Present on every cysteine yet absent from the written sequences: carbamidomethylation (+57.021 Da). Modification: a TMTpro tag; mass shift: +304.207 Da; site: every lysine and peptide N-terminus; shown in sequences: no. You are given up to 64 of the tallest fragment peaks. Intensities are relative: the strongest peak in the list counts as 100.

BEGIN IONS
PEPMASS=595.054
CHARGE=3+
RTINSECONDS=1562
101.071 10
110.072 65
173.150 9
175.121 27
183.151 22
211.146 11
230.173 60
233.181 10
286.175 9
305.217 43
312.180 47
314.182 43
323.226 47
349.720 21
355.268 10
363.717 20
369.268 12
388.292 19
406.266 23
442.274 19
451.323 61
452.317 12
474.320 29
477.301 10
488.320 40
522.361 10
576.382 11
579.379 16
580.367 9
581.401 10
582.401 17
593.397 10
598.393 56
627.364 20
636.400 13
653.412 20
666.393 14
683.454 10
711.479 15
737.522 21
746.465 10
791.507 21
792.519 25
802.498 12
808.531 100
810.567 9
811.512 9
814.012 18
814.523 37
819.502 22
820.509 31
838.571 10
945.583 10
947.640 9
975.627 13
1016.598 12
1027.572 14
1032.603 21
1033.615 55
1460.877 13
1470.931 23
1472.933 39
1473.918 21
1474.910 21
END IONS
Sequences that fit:
* KTHPLFK (0.99)
Chemical formula: C66[13C]21H142N14[15N]6O18
Calculated mass: 1782.1338 Da
Bond coverage: 6 of 6
What each peak is:
808.53  y4
110.07  imm H
451.32  y1
598.39  y2
305.22  cleaved tag
488.32  b3^2+
737.52  b1
791.51  y4-NH3
711.48  y3
975.63  b3
369.27  b1^2+
945.58  y5
838.57  b2
947.64  a3

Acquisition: Taxon: Mus musculus. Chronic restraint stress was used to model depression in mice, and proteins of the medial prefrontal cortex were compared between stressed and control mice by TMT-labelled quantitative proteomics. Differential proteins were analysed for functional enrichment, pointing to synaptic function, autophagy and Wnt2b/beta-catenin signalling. The proteins had been digested by trypsin. Instrument for these spectra: Orbitrap Fusion Lumos.